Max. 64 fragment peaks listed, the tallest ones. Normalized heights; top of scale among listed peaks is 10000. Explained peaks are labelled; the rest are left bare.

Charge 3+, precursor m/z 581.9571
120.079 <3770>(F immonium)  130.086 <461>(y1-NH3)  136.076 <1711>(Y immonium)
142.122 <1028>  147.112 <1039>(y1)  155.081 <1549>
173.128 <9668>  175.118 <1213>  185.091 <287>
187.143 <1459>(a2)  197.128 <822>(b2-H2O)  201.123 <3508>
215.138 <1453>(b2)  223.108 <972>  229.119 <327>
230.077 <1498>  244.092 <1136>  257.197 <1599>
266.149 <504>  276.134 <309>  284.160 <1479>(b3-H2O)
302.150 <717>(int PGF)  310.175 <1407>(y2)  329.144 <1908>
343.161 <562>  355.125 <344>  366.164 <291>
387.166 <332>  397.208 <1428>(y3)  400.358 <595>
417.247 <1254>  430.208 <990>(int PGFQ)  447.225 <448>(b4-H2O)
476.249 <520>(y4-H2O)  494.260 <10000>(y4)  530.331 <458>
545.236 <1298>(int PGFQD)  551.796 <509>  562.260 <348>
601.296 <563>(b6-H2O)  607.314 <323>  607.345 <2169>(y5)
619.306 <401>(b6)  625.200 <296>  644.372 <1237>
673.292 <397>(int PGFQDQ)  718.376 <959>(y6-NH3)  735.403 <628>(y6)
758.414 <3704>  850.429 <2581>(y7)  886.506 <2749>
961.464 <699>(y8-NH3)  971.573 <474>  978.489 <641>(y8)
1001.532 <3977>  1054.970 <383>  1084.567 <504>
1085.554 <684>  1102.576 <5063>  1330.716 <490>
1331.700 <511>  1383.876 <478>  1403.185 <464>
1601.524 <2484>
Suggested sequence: LTSYPGFQDQLPSYK
Probability correct: 99%
Modified residues: none; Calculated mass: 1742.8516 Da; Precursor error: -1.2 ppm; Bond coverage: 10 of 14; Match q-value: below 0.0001; Protein match: Family C56 non-peptidase homologue (C56 family) (G4VDR4); Precursor neutral mass: 1742.849 Da
Likely also present: SLVNDLTDKNNLLER/3 at m/z 581.98, with y1 175.118, b2 201.123, y3 417.247, y4 530.331, y5 644.372, y6 758.414, y7 886.506, y8 1001.532

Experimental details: The sample under study is from Schistosoma mansoni. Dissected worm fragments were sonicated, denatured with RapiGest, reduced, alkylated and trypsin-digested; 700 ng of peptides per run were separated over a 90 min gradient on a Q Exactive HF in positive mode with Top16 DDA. The sample: material: esophageal fragment of adult worm; time: adult, 45 days after mouse infection. Cleaved with trypsin. Instrument used: Q Exactive HF.